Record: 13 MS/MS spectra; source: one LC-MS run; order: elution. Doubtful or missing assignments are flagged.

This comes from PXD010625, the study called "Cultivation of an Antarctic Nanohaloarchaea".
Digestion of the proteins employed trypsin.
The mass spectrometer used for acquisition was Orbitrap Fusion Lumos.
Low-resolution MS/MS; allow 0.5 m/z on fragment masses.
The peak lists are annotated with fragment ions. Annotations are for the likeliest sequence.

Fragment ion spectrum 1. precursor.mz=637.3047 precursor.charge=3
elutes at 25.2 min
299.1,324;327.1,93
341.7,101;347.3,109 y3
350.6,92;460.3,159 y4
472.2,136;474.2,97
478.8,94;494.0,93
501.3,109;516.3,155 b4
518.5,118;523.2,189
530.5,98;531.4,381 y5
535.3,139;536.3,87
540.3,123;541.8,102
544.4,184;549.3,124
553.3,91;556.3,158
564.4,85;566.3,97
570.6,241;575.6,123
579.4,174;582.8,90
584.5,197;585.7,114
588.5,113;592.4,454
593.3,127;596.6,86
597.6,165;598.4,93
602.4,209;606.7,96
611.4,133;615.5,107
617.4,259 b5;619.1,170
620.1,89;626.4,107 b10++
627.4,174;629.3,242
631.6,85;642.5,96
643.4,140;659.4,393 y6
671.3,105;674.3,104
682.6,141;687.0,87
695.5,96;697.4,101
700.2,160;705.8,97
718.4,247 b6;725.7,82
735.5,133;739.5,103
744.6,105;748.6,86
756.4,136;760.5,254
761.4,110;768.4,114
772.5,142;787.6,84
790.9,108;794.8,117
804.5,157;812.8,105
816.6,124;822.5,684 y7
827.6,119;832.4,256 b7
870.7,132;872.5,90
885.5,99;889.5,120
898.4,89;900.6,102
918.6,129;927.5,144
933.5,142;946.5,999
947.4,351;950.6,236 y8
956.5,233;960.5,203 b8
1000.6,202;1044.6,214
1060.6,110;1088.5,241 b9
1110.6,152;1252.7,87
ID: RDEDTTNQQYQALTAR [confident, 99%]

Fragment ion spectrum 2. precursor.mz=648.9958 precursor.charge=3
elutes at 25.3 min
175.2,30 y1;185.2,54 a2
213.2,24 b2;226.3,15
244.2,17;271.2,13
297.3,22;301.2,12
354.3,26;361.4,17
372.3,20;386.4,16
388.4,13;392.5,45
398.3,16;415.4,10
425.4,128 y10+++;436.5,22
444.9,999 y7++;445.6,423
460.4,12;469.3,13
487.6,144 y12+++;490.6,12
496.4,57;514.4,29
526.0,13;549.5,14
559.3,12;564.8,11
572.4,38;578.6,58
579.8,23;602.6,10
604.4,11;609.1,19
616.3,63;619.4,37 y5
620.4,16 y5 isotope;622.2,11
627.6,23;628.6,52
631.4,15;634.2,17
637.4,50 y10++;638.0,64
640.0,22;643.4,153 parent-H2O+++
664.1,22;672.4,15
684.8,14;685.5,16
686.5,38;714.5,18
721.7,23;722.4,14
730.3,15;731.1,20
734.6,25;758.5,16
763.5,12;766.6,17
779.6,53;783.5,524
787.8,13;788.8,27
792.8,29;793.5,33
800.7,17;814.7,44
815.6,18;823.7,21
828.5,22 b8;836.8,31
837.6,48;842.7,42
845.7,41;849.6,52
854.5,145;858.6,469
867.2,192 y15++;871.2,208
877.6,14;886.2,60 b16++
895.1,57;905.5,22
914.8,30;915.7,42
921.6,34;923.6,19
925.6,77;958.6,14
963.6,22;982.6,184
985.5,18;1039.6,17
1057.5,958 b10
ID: VISADADRNDLREEVSR [confident, 99%]

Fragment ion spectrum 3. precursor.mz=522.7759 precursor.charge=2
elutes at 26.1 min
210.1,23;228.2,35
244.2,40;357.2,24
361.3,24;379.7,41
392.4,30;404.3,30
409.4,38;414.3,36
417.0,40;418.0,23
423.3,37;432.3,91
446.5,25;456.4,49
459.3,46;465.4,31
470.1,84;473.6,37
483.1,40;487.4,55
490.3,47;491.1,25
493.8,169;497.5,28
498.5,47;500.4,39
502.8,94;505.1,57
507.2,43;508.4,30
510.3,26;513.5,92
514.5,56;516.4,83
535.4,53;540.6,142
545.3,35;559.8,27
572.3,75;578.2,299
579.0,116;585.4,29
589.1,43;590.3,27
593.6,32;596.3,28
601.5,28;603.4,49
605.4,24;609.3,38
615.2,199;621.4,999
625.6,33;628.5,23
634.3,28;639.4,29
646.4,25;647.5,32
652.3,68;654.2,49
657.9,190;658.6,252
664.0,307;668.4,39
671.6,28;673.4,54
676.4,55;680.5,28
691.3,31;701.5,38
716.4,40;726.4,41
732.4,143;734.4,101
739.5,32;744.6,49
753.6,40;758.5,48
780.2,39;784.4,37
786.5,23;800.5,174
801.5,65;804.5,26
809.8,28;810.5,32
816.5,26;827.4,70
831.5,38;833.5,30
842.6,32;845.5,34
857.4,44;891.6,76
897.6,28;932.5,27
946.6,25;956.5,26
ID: unknown

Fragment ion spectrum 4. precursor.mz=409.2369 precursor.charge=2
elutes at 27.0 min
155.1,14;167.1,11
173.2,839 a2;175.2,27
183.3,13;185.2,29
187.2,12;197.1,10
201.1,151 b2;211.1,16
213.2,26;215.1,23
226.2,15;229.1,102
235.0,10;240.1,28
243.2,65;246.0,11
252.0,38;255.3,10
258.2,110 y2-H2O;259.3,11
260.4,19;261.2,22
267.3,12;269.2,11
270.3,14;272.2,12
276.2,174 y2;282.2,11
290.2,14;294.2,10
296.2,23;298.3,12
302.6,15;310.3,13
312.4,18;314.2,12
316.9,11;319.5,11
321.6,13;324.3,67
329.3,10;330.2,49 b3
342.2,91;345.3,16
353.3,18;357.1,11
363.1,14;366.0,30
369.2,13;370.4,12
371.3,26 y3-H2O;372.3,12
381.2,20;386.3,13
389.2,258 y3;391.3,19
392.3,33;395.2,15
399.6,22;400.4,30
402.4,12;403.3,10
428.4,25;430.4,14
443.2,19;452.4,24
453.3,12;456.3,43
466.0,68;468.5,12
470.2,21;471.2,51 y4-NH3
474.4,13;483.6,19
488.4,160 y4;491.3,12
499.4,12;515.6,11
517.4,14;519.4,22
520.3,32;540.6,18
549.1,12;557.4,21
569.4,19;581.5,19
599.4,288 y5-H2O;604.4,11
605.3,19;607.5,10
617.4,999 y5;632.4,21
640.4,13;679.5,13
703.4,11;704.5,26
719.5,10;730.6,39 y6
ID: SIEVLEK [leaning, 80%]; or other [doubtful, 20%]

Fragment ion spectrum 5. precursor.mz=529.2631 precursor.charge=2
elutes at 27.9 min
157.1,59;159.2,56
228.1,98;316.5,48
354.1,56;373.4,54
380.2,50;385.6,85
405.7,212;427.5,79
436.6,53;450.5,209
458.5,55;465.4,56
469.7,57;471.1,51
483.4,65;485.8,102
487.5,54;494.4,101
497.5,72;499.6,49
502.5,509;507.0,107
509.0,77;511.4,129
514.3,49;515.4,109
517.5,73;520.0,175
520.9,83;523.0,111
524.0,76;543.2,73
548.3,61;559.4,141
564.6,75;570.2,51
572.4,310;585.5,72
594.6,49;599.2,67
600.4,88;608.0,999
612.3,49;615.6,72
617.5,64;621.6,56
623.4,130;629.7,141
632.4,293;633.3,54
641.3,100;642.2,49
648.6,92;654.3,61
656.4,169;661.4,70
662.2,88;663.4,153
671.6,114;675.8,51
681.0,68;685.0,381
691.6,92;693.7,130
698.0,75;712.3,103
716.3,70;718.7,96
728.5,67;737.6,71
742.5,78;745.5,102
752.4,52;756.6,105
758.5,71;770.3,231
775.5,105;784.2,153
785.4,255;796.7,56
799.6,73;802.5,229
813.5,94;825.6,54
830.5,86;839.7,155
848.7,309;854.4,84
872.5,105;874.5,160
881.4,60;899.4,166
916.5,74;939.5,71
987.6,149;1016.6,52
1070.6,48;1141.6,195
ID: none found

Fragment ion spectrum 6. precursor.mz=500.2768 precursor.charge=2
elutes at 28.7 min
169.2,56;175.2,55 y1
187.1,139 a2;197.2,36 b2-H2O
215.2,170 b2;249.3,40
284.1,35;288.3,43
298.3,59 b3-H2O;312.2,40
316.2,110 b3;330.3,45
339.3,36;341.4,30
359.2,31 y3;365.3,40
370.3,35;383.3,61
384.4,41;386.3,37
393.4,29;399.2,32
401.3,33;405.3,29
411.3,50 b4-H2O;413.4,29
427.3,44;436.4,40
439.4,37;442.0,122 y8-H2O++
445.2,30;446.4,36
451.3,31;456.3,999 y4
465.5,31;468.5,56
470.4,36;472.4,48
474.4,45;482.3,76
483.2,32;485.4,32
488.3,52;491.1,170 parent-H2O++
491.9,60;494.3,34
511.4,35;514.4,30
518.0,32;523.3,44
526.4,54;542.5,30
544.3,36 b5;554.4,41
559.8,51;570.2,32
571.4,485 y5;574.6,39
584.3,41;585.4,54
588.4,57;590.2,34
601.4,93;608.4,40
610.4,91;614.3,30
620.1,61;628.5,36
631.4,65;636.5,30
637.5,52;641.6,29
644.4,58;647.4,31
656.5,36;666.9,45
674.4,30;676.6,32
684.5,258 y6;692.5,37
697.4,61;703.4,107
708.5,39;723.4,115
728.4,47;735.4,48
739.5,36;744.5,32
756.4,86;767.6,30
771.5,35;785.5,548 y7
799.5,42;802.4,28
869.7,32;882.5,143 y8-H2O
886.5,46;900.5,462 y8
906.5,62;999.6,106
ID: VDTLDPALR [fairly confident, 95%]

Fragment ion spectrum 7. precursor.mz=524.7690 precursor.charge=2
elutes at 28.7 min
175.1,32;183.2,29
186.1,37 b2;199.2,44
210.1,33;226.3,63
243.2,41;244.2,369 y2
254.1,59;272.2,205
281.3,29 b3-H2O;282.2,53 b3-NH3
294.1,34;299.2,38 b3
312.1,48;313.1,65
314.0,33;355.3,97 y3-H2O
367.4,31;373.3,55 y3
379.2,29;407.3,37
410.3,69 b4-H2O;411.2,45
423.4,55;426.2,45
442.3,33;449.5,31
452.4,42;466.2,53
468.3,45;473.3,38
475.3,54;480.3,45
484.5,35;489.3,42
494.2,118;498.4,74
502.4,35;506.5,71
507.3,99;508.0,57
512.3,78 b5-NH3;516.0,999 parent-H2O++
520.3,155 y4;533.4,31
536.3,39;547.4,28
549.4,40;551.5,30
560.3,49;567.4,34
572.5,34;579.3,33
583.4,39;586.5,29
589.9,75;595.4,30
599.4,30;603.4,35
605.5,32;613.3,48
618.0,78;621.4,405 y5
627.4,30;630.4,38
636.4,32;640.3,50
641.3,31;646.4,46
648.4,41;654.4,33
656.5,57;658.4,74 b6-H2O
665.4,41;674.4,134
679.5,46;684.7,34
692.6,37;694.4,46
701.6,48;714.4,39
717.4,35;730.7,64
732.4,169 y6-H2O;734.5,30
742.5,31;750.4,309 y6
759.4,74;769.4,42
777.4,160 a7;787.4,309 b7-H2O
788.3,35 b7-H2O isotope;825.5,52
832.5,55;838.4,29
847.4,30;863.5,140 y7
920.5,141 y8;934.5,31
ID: QGLETFEPK [confident, 99%]

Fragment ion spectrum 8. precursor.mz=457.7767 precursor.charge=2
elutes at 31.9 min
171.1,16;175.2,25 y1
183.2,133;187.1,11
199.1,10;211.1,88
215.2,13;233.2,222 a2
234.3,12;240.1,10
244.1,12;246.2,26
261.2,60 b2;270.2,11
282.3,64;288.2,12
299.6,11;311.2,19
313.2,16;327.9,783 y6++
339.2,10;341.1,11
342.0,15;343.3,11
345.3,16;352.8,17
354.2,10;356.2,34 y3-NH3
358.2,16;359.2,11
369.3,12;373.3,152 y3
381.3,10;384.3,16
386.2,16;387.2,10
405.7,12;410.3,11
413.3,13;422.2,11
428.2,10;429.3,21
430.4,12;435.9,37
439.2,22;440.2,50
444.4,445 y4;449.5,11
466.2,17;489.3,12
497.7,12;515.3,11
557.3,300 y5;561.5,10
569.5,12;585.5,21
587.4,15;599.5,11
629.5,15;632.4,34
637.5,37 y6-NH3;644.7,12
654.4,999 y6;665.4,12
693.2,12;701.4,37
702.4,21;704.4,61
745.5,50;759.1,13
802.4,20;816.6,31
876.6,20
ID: FLPLAPTR [fairly confident, 95%]

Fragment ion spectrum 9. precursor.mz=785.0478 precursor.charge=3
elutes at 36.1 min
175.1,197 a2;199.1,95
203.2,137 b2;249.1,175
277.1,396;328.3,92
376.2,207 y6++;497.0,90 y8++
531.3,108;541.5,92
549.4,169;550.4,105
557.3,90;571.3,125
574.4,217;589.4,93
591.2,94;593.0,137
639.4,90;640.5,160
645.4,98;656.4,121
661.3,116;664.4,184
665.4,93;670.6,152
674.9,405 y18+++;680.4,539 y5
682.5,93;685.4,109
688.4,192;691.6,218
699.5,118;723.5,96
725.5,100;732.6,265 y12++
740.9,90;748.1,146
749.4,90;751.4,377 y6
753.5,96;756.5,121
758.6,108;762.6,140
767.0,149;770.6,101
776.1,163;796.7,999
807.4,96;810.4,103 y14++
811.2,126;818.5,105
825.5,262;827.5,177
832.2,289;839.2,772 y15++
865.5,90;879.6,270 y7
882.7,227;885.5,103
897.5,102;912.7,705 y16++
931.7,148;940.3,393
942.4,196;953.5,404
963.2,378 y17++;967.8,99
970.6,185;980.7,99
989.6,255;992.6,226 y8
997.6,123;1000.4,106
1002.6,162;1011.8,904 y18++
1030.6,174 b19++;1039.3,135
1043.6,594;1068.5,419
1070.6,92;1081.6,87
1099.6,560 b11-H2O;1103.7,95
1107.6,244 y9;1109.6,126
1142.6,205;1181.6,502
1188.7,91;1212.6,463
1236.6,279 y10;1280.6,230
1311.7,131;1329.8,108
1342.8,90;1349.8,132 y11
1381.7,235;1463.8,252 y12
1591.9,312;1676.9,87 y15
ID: AMEPTFGGVNLEDIKAPEC[+57.0215]FK [confident, 99%]

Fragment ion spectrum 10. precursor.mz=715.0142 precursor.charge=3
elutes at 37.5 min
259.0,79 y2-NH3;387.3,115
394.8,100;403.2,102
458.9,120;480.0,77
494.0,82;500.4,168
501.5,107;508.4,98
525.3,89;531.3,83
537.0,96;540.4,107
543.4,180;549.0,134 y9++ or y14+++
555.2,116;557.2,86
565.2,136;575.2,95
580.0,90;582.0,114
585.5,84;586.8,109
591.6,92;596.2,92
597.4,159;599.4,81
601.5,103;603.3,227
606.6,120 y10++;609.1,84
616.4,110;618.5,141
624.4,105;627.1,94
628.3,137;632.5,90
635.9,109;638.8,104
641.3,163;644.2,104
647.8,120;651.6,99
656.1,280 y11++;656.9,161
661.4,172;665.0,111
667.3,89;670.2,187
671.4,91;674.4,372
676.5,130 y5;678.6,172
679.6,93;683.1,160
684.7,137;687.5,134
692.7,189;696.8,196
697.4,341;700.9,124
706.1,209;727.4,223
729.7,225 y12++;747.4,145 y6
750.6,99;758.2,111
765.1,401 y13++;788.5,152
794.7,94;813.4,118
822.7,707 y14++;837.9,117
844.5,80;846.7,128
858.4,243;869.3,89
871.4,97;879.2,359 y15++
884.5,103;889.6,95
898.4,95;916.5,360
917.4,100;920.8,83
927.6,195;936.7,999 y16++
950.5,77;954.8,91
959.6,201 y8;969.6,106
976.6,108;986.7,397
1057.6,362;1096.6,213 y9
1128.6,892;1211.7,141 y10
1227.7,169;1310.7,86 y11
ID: GDVDLDAFVDHLVAERDEK [confident, 99%]

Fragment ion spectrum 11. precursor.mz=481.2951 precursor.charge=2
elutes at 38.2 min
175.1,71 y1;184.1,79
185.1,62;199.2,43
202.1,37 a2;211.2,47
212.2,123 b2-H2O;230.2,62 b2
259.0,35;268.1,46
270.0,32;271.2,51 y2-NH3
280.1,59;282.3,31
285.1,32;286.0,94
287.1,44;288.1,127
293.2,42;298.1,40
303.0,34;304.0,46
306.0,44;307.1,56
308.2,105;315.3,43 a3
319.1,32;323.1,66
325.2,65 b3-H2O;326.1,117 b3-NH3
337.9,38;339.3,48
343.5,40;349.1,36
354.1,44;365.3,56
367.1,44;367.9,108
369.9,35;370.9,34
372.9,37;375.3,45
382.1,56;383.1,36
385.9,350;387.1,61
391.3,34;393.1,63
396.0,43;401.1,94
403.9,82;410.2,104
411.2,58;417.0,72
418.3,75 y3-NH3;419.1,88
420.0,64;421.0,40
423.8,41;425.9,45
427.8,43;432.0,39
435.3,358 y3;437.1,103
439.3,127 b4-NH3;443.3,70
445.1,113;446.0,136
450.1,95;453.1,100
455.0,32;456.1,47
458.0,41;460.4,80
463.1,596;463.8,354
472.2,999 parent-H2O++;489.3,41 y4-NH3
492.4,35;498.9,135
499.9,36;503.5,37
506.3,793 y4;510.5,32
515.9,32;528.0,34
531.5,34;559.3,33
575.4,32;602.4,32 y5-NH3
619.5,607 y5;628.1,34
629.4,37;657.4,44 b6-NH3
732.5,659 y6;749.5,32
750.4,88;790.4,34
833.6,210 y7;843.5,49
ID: QTLLAFLR [confident, 98%]

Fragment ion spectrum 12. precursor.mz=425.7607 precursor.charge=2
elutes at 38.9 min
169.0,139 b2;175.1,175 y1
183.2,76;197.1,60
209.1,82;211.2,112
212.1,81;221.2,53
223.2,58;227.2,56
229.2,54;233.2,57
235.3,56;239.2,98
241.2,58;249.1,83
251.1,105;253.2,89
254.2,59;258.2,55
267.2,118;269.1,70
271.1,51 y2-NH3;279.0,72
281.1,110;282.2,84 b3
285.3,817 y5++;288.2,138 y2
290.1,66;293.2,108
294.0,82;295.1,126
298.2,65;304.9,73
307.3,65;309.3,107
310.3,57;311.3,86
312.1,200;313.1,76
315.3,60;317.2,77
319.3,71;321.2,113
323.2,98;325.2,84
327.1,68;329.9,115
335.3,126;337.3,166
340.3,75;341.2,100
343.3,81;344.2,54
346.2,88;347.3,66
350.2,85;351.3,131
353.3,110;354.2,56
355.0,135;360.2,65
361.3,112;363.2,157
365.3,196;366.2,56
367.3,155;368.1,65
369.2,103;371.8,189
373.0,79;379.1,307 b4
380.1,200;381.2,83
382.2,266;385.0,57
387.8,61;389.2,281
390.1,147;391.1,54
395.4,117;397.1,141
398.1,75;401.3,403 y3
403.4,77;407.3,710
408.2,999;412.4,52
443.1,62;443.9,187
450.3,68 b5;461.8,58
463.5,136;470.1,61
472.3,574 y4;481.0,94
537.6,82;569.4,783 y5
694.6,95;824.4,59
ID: [-17.0265]-QGLPALLR [fairly confident, 85%]; or other [doubtful, 15%]

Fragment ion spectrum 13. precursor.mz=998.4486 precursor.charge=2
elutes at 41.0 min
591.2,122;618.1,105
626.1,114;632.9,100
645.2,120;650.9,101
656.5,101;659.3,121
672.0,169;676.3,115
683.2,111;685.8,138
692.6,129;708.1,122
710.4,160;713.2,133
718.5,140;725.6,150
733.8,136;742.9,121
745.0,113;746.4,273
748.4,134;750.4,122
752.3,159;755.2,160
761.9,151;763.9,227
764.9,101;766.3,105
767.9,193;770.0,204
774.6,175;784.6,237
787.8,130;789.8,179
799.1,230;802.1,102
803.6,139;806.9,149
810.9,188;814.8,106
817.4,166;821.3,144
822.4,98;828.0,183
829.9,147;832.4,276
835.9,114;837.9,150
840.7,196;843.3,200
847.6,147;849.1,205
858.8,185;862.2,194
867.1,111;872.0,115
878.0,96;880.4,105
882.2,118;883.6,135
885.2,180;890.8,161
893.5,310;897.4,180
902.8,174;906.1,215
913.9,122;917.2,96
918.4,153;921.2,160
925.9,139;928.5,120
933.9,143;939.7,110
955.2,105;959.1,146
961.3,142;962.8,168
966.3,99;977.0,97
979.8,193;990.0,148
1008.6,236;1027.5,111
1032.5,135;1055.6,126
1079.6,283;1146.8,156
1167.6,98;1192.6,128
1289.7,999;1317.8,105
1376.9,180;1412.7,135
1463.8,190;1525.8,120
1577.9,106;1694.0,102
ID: no peptide assigned